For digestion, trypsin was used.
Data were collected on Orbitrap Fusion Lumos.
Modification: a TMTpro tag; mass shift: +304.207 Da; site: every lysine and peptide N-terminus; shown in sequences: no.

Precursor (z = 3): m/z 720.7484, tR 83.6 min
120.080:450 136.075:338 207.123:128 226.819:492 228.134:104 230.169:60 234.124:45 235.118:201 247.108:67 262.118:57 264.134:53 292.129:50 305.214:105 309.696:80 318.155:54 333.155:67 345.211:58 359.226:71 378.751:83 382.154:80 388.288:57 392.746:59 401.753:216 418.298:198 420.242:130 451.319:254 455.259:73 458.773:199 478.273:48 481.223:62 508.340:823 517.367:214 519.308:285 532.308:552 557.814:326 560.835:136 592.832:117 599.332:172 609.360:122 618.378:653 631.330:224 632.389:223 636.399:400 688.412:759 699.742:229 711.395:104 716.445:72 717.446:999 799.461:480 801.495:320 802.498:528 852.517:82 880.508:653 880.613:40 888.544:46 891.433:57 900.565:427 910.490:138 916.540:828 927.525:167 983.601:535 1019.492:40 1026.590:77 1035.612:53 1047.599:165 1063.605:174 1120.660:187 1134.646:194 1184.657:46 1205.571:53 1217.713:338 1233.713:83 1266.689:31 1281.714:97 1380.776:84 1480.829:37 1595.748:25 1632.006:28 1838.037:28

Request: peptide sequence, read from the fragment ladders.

Precursor neutral mass is 2159.223 Da (m/z 720.7484, charge state 3+).

y ions: C-terminus first, starting mass water plus a proton (19.018):
y1 451.319: +432.301 = K(+304.21)
y2 508.340: +57.021 = G
y3 636.399: +128.059 = Q
y4 799.461: +163.062 = Y
y5 927.525: +128.064 = Q
y6 1026.590: +99.065 = V
Step from the last y ion to MH+: 1133.64 = a gap that this step does not resolve

Series: b; read from: N-terminus; start: a proton (1.007):
b1 418.298: +417.291 = L/I with the terminal +304.21
b2 517.367: +99.069 = V
b3 632.389: +115.022 = D
b5 802.498: +170.109 = a gap, perhaps A + V, or G + L/I
b6 916.540: +114.042 = N
b7 1063.605: +147.065 = F
b8 1134.646: +71.041 = A
b9 1233.713: +99.067 = V

Together the steps give LVD(170.109 Da)NFAVQYQGK, with each open stretch written as its mass. Any L could be I.

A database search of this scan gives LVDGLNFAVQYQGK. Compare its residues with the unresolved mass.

GL accounts for the 170.109 gap (calc. 170.106).
The whole peptide comes to 2159.224 Da, against 2159.223 measured.

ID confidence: 99%
Assignments: 120.08: Imm-F, 136.08: Imm-Y, 305.21: whole tag, 333.16: NFA internal, 418.30: b1, 451.32: y1, 508.34: y2, 517.37: b2, 632.39: b3, 636.40: y3, 799.46: y4, 802.50: b5, 888.54: a6, 910.49: y5-NH3, 916.54: b6, 927.53: y5, 1026.59: y6, 1035.61: a7, 1063.61: b7, 1134.65: b8, 1233.71: b9